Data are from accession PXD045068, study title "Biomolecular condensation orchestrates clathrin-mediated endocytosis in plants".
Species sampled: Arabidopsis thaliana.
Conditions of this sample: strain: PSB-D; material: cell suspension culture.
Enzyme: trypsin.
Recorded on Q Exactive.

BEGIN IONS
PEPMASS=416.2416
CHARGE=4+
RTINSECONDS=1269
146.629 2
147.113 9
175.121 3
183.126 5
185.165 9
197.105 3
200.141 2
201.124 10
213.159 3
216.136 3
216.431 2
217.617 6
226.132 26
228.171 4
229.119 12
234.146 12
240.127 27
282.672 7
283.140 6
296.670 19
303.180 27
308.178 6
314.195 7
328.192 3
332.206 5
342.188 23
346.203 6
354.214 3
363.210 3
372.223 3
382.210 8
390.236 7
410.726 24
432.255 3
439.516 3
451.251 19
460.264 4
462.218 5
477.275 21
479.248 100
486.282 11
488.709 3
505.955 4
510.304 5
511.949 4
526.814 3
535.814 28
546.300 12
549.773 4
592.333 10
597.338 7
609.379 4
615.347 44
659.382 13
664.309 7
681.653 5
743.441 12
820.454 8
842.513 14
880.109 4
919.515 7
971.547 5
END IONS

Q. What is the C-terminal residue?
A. K, lysine.

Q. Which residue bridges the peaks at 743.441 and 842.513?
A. Taking the difference yields 99.072, in agreement with valine (V), residue mass 99.068.

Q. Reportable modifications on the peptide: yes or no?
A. Nope.

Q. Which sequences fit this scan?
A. RGQHIVEVKPQGVSK
Match confidence: 99%
Lower-ranked matches: none

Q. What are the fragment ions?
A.
- b4, 479.248
- y6, 615.347
- y10 2+, 535.814
- b4 2+, 240.127
- b7 2+, 410.726
- b3, 342.188
- y9-H2O 2+, 477.275
- b5 2+, 296.670
- b8-H2O 2+, 451.251
- y8, 842.513
- y2, 234.146
- internal VE, 229.119
- y7, 743.441
- y9 2+, 486.282
- internal VE-CO, 201.124
- b5, 592.333
- internal IV-CO, 185.165
- y1, 147.113
- internal PQGV, 382.210
- b7, 820.454
- y4, 390.236
- y6-H2O, 597.338
- b8, 919.515
- a3, 314.195
- y6 2+, 308.178
- internal PQG, 283.140
- b6 2+, 346.203
- y9, 971.547
- b4-NH3, 462.218
- internal VK, 228.171
- b8 2+, 460.264
- b14 3+, 505.955
- y2-H2O, 216.136
- internal KPQ, 354.214
- y10-H2O 2+, 526.814
- y7 2+, 372.223
- internal IV, 213.159
- b2-NH3, 197.105